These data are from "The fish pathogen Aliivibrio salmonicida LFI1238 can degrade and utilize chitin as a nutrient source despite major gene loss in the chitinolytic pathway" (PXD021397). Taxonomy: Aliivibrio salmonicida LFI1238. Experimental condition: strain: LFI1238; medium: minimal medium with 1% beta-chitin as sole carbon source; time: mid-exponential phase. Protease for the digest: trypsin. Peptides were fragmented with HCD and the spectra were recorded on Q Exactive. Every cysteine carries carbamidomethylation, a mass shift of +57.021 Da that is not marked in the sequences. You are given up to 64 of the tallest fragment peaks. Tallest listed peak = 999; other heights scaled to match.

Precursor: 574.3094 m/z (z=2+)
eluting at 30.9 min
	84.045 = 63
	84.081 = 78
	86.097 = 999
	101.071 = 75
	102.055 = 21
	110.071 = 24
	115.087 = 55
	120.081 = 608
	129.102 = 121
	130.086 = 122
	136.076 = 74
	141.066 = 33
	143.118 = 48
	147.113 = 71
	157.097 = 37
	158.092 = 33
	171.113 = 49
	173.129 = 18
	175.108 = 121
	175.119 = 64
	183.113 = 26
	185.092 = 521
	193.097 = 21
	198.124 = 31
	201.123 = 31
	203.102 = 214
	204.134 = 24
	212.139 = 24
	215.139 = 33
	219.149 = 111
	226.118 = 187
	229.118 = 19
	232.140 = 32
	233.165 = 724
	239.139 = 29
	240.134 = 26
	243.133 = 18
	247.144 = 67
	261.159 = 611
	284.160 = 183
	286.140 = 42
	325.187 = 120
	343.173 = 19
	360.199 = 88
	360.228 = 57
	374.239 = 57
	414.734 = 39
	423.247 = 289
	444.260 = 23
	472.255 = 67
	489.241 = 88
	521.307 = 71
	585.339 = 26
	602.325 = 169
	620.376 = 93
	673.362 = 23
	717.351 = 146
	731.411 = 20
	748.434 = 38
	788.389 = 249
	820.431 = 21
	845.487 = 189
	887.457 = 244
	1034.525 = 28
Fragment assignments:
* 175.119 = y1 +R
* 232.140 = y2 +G
* 360.199 = y3 +Q
* 489.241 = y4 +E
* 602.325 = y5 +L
* 717.351 = y6 +D
* 788.389 = y7 +A
* 887.457 = y8 +V
* 1034.525 = y9 +F
* 261.159 = b2 +IF
* 360.228 = b3 +V
* 158.092 = y1-17
* 343.173 = y3-17
* 233.165 = a2
* 143.118 = int(VA-28)
* 171.113 = int(VA)
* 201.123 = int(DL-28)
* 215.139 = int(LE-28)
* 219.149 = int(FV-28)
* 229.118 = int(DL)
* 243.133 = int(LE)
* 247.144 = int(FV)
* 286.140 = int(VAD)
* 84.045 = immonium E-18
* 86.097 = immonium L/I
* 101.071 = immonium Q
* 102.055 = immonium E
* 120.081 = immonium F
Best hit: IFVADLEQGR
Probability: 0.99
Modifications: none | Chemical formula: C51H82N14O16 | Calculated monoisotopic mass: 1146.6033 Da | Residues whose order the peaks leave open: none
Probable co-eluting peptide: TTVPQVFIGGK/2 at m/z 573.83, with y1 147.113, b2 203.102, y2 204.134, y4 374.239, y5 521.307, y6 620.376, y7 748.434, y8 845.487